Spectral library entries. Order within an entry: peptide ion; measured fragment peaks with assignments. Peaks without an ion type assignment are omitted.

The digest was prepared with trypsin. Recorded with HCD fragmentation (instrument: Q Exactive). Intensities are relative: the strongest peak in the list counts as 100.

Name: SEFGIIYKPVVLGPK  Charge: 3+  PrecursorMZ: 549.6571
120.08 (83) immonium F
129.10 (80) y1-18
130.09 (9) y1-17
136.08 (45) immonium Y
143.12 (35) GI-28 internal
147.11 (18) y1
169.13 (11) PV-28 internal
171.11 (14) GI internal
189.09 (100) a2
197.13 (15) PV internal
199.18 (14) II-28 internal
205.10 (14) FG internal
217.08 (57) b2
226.15 (6) y2-18
227.18 (6) II internal
244.17 (17) y2
249.16 (13) IY-28 internal
277.15 (6) IY internal
284.20 (13) GII internal
292.17 (19) YK internal
296.20 (10) PVV internal
301.19 (25) y3
318.18 (32) FGI internal
414.27 (14) y4
419.28 (6) y8^2
513.34 (10) y5
557.36 (8) y10^2
642.41 (14) y12^2
709.46 (79) y7
715.94 (22) y13^2
837.55 (26) y8
1000.62 (40) y9
1113.70 (13) y10
Confidence in the match: very strong

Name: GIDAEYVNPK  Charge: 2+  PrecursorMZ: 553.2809
84.08 (4) immonium K-17
86.10 (32) immonium L/I
88.04 (1) immonium D
102.06 (3) immonium E
129.10 (7) y1-18
130.09 (2) y1-17
136.08 (4) immonium Y
143.12 (100) a2
147.11 (6) y1
159.08 (8) DA-28 internal
171.11 (25) b2
187.07 (9) DA internal
201.09 (2) AE internal
214.12 (1) VN internal
226.15 (4) y2-18
229.12 (2) ID internal
235.14 (1) YV-28 internal
244.17 (23) y2
263.14 (2) YV internal
286.14 (14) b3
293.11 (2) EY internal
316.11 (9) DAE internal
329.18 (1) a4
341.18 (6) y3-17
357.18 (1) b4
358.21 (15) y3
364.15 (2) AEY internal
377.18 (2) YVN internal
457.28 (6) y4
479.18 (5) DAEY internal
620.34 (9) y5
731.37 (1) y6-18
749.38 (8) y6
820.42 (6) y7
917.43 (1) y8-18
935.45 (16) y8
Confidence in the match: very strong